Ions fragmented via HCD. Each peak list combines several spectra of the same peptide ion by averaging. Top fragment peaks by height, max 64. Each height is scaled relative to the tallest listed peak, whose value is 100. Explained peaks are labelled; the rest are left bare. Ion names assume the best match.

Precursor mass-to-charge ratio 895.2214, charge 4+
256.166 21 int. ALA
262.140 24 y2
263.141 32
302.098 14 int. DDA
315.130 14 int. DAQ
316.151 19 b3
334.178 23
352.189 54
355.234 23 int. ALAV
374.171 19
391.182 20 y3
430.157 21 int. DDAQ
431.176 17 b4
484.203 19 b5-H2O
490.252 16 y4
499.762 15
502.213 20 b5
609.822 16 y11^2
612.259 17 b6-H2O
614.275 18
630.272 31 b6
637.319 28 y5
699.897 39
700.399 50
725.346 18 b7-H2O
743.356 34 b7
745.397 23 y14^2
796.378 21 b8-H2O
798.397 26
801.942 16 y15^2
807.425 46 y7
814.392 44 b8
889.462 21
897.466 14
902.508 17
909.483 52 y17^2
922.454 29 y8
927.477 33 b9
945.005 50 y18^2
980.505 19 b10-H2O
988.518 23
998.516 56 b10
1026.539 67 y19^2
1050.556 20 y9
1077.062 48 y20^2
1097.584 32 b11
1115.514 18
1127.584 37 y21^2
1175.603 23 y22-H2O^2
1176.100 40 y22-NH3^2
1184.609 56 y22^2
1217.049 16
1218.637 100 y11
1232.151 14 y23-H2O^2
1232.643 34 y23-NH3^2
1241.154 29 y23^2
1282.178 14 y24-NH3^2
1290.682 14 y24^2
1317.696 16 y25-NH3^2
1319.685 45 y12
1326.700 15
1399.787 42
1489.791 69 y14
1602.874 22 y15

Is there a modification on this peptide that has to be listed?
No modification to report.

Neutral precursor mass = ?
3576.856 Da, where the mass equals 4 times (m/z − 1.00728).

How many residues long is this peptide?
It contains 34 residues.

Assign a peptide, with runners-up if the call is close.
SLDDAQIALAVINTTYASQIGLTPAKDGIFVEDK, probability 99%

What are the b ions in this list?
b3, b4, b5, b6, b7, b8, b9, b10 and b11.

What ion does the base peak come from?
m/z 1218.637 is assigned as y11, that is, the last 11 residues (PAKDGIFVEDK), charge 1+.

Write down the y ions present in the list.
y2, y3, y4, y5, y7, y8, y9, y11, y12, y14, y15, y17, y18, y19, y20, y21, y22, y23 and y24.

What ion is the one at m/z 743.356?
m/z: 743.356 | Ion: b7 | Description: the first 7 residues (SLDDAQI), charge 1+